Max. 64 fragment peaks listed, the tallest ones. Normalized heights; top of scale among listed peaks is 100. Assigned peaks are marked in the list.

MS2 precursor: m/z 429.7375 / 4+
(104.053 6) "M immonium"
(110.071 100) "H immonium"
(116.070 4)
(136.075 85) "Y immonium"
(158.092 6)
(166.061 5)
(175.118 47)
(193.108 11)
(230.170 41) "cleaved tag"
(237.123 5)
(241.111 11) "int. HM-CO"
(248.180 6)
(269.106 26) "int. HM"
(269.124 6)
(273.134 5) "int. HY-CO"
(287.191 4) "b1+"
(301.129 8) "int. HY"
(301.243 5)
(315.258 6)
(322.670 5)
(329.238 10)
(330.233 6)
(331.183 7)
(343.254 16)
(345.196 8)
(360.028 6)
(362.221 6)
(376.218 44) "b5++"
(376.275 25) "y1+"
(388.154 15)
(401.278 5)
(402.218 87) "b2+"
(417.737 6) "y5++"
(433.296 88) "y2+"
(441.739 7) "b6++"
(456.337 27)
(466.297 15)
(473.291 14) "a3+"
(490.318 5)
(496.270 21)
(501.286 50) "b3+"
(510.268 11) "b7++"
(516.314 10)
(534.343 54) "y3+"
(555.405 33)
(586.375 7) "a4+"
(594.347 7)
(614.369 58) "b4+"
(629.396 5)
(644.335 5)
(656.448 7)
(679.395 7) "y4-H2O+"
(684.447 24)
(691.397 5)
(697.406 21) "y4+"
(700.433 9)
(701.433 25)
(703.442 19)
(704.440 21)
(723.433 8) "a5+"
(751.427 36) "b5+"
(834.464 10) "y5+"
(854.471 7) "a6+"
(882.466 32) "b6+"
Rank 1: [+229.1629]-GDVLHMHYTGK[+229.1629] 0.99
Modified residues: a TMT 6/10/11-plex tag on the N-terminus and a TMT 6/10/11-plex tag on K11
Error: -1.3 ppm
Backbone bonds with an ion: 10 of 10
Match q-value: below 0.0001
Organism: Felis catus
Measured neutral mass: 1714.921 Da
Residues whose order the peaks leave open: none

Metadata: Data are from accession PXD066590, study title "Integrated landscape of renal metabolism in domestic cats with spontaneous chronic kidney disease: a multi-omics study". organism=Felis catus. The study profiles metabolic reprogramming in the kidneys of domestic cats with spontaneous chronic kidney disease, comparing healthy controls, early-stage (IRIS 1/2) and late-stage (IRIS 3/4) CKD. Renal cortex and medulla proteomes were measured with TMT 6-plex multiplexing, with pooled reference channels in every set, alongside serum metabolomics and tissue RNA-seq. The sample: material: kidney cortex. Digestion was done with trypsin. The mass spectrometer used for acquisition was Orbitrap Fusion Lumos.